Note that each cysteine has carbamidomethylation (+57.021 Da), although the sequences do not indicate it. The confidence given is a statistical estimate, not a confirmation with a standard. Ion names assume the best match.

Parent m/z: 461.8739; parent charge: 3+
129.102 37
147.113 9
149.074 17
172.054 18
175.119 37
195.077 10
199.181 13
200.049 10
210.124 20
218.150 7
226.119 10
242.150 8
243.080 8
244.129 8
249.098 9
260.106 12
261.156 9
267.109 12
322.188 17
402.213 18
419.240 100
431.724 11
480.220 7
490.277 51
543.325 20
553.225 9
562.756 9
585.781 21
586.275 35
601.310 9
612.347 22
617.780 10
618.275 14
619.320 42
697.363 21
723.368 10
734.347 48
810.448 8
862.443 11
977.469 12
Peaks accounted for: 175.119 y1 +R, 322.188 y2 +F, 419.240 y3 +P, 210.124 y3 2+, 490.277 y4 +A, 619.320 y5 +E, 734.347 y6 +D, 862.443 y7 +K, 431.724 y7 2+, 977.469 y8 +D, 562.756 y9 2+ +M(ox), 260.106 b2 +MQ, 402.213 y3-NH3, 601.310 y5-H2O, 617.780 y10-H2O 2+, 618.275 y10-NH3 2+, 243.080 b2-NH3, 244.129 internal DK
Potential peptides:
#1 MQM(ox)DKDEAPFR (almost certain)
Modified residues: oxidation on M3 | Formula: C57H90N16O20S2 | Calculated mass: 1382.5959 Da | Intensity explained: 58% | Backbone bonds with an ion: 9 of 10 | Protein: Microsomal triglyceride transfer protein large subunit (MTTP, P55157) | Protein positions: 828-838

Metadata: The sample comes from Homo sapiens. Experimental condition: clinical group: histologically normal; time: fetal; material: liver; extract: basic reversed-phase peptide fractionation; method: basic reversed-phase fractionation, LTQ Orbitrap Elite; fraction: 35. How were the ions fragmented? By HCD.